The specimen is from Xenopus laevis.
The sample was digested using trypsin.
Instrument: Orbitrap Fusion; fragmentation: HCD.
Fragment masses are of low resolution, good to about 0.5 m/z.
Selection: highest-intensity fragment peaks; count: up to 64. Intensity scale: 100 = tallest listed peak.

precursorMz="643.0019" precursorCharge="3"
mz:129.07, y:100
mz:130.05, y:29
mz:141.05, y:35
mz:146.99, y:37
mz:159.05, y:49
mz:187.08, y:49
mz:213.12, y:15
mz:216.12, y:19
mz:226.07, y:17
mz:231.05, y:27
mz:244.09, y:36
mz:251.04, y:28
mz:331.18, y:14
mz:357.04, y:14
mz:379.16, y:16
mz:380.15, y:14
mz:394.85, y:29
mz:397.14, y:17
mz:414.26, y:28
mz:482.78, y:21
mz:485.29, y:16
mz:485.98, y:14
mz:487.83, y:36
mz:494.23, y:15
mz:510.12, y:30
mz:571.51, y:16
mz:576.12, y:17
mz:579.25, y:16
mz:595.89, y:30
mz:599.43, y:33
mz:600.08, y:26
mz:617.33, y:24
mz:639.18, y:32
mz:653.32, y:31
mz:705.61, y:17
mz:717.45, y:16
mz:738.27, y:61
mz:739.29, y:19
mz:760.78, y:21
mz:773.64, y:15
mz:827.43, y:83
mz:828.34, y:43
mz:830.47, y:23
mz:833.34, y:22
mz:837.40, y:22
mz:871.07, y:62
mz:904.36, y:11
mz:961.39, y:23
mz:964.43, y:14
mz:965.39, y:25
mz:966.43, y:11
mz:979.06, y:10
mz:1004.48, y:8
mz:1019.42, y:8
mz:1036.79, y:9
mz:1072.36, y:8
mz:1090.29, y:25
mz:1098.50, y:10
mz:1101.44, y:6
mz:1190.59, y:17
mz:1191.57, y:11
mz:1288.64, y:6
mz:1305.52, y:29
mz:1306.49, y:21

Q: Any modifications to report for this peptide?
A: No reportable modification.

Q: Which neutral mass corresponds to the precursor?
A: Neutral mass: 1925.984 Da; formula: (m/z − 1.00728) × 3.

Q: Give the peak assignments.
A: 146.99 y1 +K, 397.14 y3 +HL, 639.18 y5 +EL, 738.27 y6 +V, 837.40 y7 +V, 965.39 y9 +GA, 1305.52 y12 +PNE, 653.32 y12++, 717.45 y13++ +K, 760.78 y14++ +S, 871.07 y16++ +GY, 187.08 b2 +GE, 244.09 b3 +G, 1019.42 b10, 1090.29 b11 +A, 1072.36 b11-H2O, 159.05 a2, 510.12 y4 or b10++, 833.34 b8 or y15-H2O++, 739.29 y6 13C, 966.43 y9 13C, 1306.49 y12 13C

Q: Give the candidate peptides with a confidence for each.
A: GEGYSKPNEGAVVELHLK [confident, 99%]

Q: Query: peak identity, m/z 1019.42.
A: m/z 1019.42 is labelled b10, which refers to the first 10 residues (GEGYSKPNEG), charge 1+.

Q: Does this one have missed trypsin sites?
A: Zero missed sites.

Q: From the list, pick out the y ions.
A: y1, y3, y5, y6, y7, y9, y12, y13, y14 and y16.

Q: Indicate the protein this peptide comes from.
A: peptidylprolyl isomerase (fkbp4.S, Q6NUB8), residues 154 to 171; it is shared, with other genes numbering 2.